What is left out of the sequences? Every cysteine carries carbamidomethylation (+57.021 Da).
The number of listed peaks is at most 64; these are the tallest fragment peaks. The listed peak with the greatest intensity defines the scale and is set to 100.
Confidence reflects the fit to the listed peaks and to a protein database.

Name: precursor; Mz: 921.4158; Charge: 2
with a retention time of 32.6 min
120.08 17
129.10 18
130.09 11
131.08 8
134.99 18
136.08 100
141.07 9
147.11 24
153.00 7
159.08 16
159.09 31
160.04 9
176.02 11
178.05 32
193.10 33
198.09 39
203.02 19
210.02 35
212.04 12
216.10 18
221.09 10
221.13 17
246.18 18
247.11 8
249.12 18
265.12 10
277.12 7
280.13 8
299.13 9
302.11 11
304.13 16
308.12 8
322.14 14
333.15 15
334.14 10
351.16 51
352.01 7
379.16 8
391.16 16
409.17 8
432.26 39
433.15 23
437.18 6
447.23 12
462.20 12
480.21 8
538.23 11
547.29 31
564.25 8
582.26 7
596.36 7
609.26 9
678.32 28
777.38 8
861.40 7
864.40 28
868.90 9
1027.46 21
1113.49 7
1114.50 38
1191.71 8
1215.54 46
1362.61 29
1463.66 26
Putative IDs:
#1 ASGYTFTSYWMDWVK (confidence 0.99)
Mods: none
Monoisotopic mass: 1840.8131 Da
Mass error: +2.2 ppm
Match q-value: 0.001
Peak assignments: 136.08 is Imm-Y; 351.16 is a_4; 1215.54 is y_9; 432.26 is y_3; 198.09 is b_3-H2O; 1114.50 is y_8; 193.10 is internal GY-CO; 547.29 is y_4; 159.09 is Imm-W; 1362.61 is y_10; 864.40 is y_6; 678.32 is y_5; 1463.66 is y_11; 147.11 is y_1; 433.15 is internal WMD; 1027.46 is y_7; 246.18 is y_2; 216.10 is b_3; 129.10 is y_1-H2O; 249.12 is internal TF; 120.08 is Imm-F; 221.13 is internal TF-CO; 159.08 is b_2; 304.13 is internal GYT-H2O; 322.14 is internal GYT; 462.20 is b_5-H2O; 130.09 is y_1-NH3; 302.11 is internal DW; 538.23 is internal TSYW; 265.12 is internal YT; 221.09 is internal GY; 141.07 is b_2-H2O; 609.26 is b_6-H2O; 131.08 is a_2; 480.21 is b_5; 247.11 is internal YT-H2O; 308.12 is internal SGY; 379.16 is b_4; 409.17 is internal SGYT; 437.18 is internal SYW

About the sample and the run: Sample species: Mus musculus. Recorded for this sample: material: testis lysate; treatment: immunoprecipitation with anti-SMG6. Protein digestion was performed with trypsin. MS2 spectra: HCD, acquired on LTQ Orbitrap Elite.